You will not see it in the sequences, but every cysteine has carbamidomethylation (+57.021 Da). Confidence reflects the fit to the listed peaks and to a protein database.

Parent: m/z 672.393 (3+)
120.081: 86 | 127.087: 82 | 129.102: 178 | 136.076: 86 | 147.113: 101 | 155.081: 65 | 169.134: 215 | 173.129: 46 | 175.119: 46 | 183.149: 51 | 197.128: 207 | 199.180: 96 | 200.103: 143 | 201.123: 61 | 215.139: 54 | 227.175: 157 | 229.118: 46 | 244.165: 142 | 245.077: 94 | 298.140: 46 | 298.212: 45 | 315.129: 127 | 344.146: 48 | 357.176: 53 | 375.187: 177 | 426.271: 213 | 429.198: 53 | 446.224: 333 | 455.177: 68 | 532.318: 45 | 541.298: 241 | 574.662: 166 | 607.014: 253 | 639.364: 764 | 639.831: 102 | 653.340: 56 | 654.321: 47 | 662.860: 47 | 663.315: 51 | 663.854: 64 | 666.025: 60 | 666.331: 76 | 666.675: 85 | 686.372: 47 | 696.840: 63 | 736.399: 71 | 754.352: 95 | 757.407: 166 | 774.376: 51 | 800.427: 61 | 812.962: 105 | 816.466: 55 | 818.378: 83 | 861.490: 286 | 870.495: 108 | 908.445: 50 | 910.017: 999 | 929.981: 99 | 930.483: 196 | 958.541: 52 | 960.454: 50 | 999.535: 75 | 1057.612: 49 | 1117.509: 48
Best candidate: VPPPPILLSRTHCSVTLK 90%
Mods: only the fixed ones
Intensity explained: 42%
Observed mass: 2014.157 Da
Identified fragments: y1 (147.11), y14^2 (812.96), y15^2 (861.49), y15^3 (574.66), y16^2 (910.02), y16^3 (607.01), y17^2 (958.54), y17^3 (639.36), b2 (197.13), y1-18 (129.10), a2 (169.13)

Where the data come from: Conditions of this sample: run type: standard. Fragmentation by HCD. No biological sample was used; the peptides were synthesised.